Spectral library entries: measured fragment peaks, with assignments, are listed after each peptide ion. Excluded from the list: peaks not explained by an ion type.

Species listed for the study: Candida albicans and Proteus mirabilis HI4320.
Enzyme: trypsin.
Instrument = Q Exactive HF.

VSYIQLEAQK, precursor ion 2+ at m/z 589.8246
129.1024 26 y1-18
130.0874 14 y1-17
136.0757 100 imm Y
147.1128 15 y1
159.1133 11 a2
187.1084 12 b2
258.1458 12 y2-17
332.1624 10 b3-18
346.2082 19 y3
475.2492 12 y4
699.3702 13 y6-17
716.3917 13 y6
829.4790 10 y7
ID confidence: 99%